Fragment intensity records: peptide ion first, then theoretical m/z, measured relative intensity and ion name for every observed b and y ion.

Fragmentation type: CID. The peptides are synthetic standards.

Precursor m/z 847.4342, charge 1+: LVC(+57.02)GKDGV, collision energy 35
635.282,1000 "y6"
673.334,950 "b6"
558.307,300 "b5"
730.355,270 "b7"
475.251,250 "y5"
373.190,140 "b3"
418.230,120 "y4"
430.212,80 "b4"
734.350,70 "y7"

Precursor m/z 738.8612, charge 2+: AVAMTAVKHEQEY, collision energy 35
653.808,1000 "y11 2+"
648.324,830 "b12 2+"
833.379,730 "y6"
932.447,560 "y7"
1104.532,540 "y9"
1003.484,500 "y8"
583.803,480 "b11 2+"
1038.540,410 "b10"
705.284,380 "y5"
618.290,350 "y10 2+"
545.275,260 "b6"
644.344,240 "b7"
242.150,150 "b3"
1166.599,150 "b11"
1306.610,140 "y11"
1235.573,130 "y10"
552.770,120 "y9 2+"
474.238,110 "b5"
439.182,70 "y3"
519.774,70 "b10 2+"
703.343,60 "y12 2+"
373.190,40 "b4"
502.246,40 "y8 2+"
568.225,40 "y4"
311.124,30 "y2"
455.252,20 "b9 2+"
772.439,20 "b8"
909.497,20 "b9"

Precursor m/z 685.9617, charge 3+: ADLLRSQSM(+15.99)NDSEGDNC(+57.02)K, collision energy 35
593.235,1000 "y5"
624.288,910 "b11 2+"
809.309,830 "y7"
667.804,580 "b12 2+"
822.323,510 "y14 2+"
878.865,470 "y15 2+"
636.727,450 "y11 2+"
722.277,430 "y6"
732.325,430 "b13 2+"
784.431,410 "b7"
569.341,350 "b5"
935.407,340 "y16 2+"
744.272,260 "y13 2+"
871.463,230 "b8"
566.774,220 "b10 2+"
1038.379,220 "y9"
924.336,210 "y8"
509.753,170 "b9 2+"
300.155,130 "b3"
536.213,130 "y4"
818.349,130 "b15 2+"
421.186,100 "y3"
875.371,100 "b16 2+"
955.386,100 "b17 2+"
1018.499,90 "b9"
413.239,80 "b4"
760.836,80 "b14 2+"
519.693,70 "y9 2+"
656.373,70 "b6"
307.143,50 "y2"
405.158,50 "y7 2+"
1247.568,40 "b11"
700.756,30 "y12 2+"
992.920,30 "y17 2+"
392.719,20 "b7 2+"
436.235,20 "b8 2+"
1132.542,20 "b10"
1185.415,20 "y10"
1272.447,20 "y11"
328.690,10 "b6 2+"

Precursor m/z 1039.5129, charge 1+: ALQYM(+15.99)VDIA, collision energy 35
950.465,1000 "b8"
837.381,160 "b7"
722.354,120 "b6"
623.286,50 "b5"
727.333,30 "y6"
855.392,20 "y7"

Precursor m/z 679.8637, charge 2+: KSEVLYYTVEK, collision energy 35
1230.625,1000 "y10"
802.398,626 "y6"
915.482,606 "y7"
1212.615,303 "b10"
639.335,263 "y5"
1143.593,263 "y9"
1014.551,242 "y8"
557.329,172 "b5"
1083.572,151 "b9"
720.393,121 "b6"
476.271,111 "y4"
276.155,91 "y2"
984.504,91 "b8"
444.245,81 "b4"
883.456,81 "b7"
375.224,51 "y3"
216.134,30 "b2"
345.177,20 "b3"
606.811,20 "b10 2+"

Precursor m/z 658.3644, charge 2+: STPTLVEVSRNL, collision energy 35
599.340,1000 "b6"
564.325,900 "y10 2+"
592.817,440 "b11 2+"
1070.584,290 "b10"
816.457,180 "y7"
489.278,150 "y4"
717.389,150 "y6"
402.246,120 "y3"
500.271,80 "b5"
588.346,80 "y5"
246.145,70 "y2"
535.796,70 "b10 2+"
827.451,60 "b8"
914.483,60 "b9"
728.383,50 "b7"
1127.642,50 "y10"
614.848,30 "y11 2+"
929.541,30 "y8"
387.187,20 "b4"
515.798,20 "y9 2+"
465.274,10 "y8 2+"
1184.627,10 "b11"

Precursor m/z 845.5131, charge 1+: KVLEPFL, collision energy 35
470.297,1000 "b4"
376.223,630 "y3"
714.419,340 "b6"
279.170,130 "y2"
505.266,120 "y4"
567.350,120 "b5"
618.350,50 "y5"
717.418,30 "y6"

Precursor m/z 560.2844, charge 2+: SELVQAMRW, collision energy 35
691.334,1000 "y5"
915.472,870 "b8"
429.234,520 "b4"
330.166,510 "b3"
361.198,490 "y2"
458.239,370 "b8 2+"
492.239,370 "y3"
790.403,360 "y6"
205.097,310 "y1"
903.487,290 "y7"
217.082,270 "b2"
759.371,240 "b7"
452.247,200 "y7 2+"
628.330,190 "b6"
516.768,30 "y8 2+"
346.171,20 "y5 2+"
395.705,10 "y6 2+"

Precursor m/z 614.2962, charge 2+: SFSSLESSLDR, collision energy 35
706.337,1000 "y6"
993.485,800 "y9"
577.294,680 "y5"
490.262,290 "y4"
522.256,270 "b5"
906.453,270 "y8"
819.421,260 "y7"
235.108,210 "b2"
570.780,180 "y10 2+"
651.298,180 "b6"
497.246,160 "y9 2+"
403.230,140 "y3"
290.146,110 "y2"
738.330,110 "b7"
322.140,80 "b3"
825.362,60 "b8"
938.447,60 "b9"
1053.474,50 "b10"
409.172,30 "b4"
410.214,20 "y7 2+"
175.119,10 "y1"
353.672,10 "y6 2+"

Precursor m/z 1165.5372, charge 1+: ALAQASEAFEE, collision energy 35
1018.484,1000 "b10"
889.441,750 "b9"
742.373,360 "b8"
671.336,170 "b7"
981.416,130 "y9"
711.283,100 "y6"
782.320,90 "y7"
910.379,90 "y8"
455.261,60 "b5"
542.293,30 "b6"
384.224,20 "b4"
624.251,10 "y5"

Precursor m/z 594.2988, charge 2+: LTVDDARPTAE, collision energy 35
771.400,1000 "b7"
973.458,830 "y9"
417.198,760 "y4"
874.390,740 "y8"
520.772,470 "b10 2+"
573.299,410 "y5"
487.233,360 "y9 2+"
759.363,340 "y7"
644.336,300 "y6"
544.261,260 "b5"
1040.537,170 "b10"
215.139,160 "b2"
429.234,140 "b4"
537.757,100 "y10 2+"
969.500,100 "b9"
485.254,60 "b9 2+"
1074.506,60 "y10"
219.098,40 "y2"
615.298,40 "b6"
434.730,30 "b8 2+"
314.207,20 "b3"
868.452,20 "b8"
380.185,10 "y7 2+"

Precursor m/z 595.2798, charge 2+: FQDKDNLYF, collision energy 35
512.740,1000 "b8 2+"
861.410,440 "b7"
329.150,230 "y2"
1024.473,220 "b8"
914.425,180 "y7"
521.746,160 "y8 2+"
276.134,70 "b2"
431.209,60 "b7 2+"
391.161,40 "b3"
442.234,30 "y3"
519.256,30 "b4"
748.326,30 "b6"
799.398,30 "y6"
634.283,20 "b5"